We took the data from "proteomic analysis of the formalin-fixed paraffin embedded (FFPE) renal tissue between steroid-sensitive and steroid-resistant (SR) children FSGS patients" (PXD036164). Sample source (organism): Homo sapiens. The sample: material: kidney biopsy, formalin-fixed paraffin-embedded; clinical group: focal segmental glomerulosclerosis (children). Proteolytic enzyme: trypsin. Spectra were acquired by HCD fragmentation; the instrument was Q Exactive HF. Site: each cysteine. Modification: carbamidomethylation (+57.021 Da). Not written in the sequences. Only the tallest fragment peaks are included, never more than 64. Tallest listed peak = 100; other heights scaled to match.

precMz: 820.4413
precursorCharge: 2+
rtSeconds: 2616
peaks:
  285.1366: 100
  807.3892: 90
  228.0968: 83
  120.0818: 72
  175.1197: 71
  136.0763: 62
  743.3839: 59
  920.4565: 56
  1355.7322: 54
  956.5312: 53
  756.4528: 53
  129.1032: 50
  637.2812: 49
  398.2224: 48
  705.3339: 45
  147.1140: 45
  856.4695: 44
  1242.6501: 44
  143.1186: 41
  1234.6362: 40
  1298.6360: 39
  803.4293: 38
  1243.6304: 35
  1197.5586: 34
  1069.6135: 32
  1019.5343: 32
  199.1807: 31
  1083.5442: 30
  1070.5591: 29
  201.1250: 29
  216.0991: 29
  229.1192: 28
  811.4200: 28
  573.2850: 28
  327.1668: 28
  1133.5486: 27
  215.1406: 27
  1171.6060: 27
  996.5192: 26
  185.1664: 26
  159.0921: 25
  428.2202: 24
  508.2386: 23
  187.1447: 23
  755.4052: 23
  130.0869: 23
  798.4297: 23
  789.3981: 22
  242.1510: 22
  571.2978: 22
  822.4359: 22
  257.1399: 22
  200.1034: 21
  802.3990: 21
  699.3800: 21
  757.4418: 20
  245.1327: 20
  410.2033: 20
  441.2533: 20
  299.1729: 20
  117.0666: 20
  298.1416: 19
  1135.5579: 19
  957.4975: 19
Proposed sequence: FHLATAEWIAEPVR (highly likely)
Mods: none
Calculated monoisotopic mass: 1638.8518 Da
Intensity explained: 24%
Bonds covered: 5 of 13
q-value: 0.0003
Protein match: Large ribosomal subunit protein mL62 (MRPL58, Q14197)
Location: 103-116
Taxon: Homo sapiens
Residues the ladder does not order: F1-H2, A6-V13
Fragment ions: 175.1197 [y1 +R], 1070.5591 [y9], 1171.6060 [y10 +T], 1242.6501 [y11 +A], 1355.7322 [y12 +L], 285.1366 [b2 +FH], 398.2224 [b3 +L], 257.1399 [a2], 811.4200 [precursor-H2O(2+)], 298.1416 [int AEP], 120.0818 [imm. F], 159.0921 [imm. W]